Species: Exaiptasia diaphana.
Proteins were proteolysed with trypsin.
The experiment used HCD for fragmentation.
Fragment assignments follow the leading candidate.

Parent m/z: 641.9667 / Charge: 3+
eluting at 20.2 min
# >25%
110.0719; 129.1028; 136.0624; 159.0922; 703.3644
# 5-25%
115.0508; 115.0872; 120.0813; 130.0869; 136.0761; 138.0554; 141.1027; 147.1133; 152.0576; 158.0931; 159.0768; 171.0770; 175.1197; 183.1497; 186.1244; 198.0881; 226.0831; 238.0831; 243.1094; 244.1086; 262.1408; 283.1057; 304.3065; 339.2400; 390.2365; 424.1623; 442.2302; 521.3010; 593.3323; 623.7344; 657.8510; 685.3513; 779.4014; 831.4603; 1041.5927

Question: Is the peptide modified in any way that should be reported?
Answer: Yes, namely phosphorylation on S2.

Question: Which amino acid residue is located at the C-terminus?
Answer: K (lysine).

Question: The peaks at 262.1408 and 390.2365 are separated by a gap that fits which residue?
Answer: The difference is 128.0957, which corresponds to lysine (K), residue mass 128.0950.

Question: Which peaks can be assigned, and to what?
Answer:
m/z 147.1133: y1 +K
m/z 262.1408: y2 +D
m/z 390.2365: y3 +K
m/z 703.3644: y6 +PTD
m/z 831.4603: y7 +K
m/z 1041.5927: y9 +PI
m/z 521.3010: y9(2+)
m/z 593.3323: y11(2+) +GS
m/z 657.8510: y12(2+) +E
m/z 779.4014: y14(2+) +GW
m/z 129.1028: y1-18
m/z 130.0869: y1-17
m/z 685.3513: y6-18
m/z 339.2400: PIK internal
m/z 442.2302: KPTD internal
m/z 159.0922: imm. W

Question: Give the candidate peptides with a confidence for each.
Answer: AS(+79.97)QGWEGSPIKPTDKDK, 0.98

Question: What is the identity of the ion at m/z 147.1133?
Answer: The ion y1 accounts for m/z 147.1133: the last residue (K), charge 1+.

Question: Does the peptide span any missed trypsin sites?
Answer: Number missed: 1, directly after K15.

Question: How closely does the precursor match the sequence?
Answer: Error +0.4 ppm vs. calculated m/z 641.9665.

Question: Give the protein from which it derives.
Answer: Receptor-type tyrosine-protein phosphatase N2-like (A0A913YAB1), residues 430 to 446.